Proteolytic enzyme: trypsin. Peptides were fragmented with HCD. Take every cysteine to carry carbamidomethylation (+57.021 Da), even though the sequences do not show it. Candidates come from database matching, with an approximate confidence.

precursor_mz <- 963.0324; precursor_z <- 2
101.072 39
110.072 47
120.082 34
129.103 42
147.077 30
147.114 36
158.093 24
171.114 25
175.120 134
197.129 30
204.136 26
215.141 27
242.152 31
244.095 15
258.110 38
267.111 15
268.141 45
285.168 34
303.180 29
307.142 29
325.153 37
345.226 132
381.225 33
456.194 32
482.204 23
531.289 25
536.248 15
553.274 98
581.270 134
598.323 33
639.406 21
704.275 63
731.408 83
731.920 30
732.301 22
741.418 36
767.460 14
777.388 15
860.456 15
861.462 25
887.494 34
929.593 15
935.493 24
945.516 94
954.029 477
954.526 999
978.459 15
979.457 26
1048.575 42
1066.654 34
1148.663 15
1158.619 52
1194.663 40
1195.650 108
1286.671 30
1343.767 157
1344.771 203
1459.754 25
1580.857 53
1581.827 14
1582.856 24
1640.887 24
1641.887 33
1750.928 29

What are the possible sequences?
QRLQIQGLQESLGEGIR (prob. 90%)

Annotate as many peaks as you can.
- a1, 101.072
- y1-NH3, 158.093
- internal-GL, 171.114
- y1, 175.120
- internal-LQ, 242.152
- internal-GEG, 244.095
- internal-QE, 258.110
- b2-NH3, 268.141
- b2, 285.168
- y3, 345.226
- b3-NH3, 381.225
- y5, 531.289
- b5, 639.406
- y7, 731.408
- b6, 767.460
- y8, 860.456
- p-H2O²⁺, 954.029
- p-NH3²⁺, 954.526
- b9-NH3, 1048.575
- y11, 1158.619
- b10, 1194.663
- y12, 1286.671
- b14, 1580.857
- y15, 1640.887
- y15 M+1, 1641.887
- b16, 1750.928

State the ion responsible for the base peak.
m/z 954.526: p-NH3²⁺, the whole peptide after loss of ammonia.

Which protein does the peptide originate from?
Glycine N-acyltransferase-like protein 1 (GLYATL1, Q969I3), residues 99 to 115.

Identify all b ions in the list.
b2, b5, b6, b10, b14 and b16.

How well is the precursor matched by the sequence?
Error +0.6 ppm vs. calculated m/z 963.0318.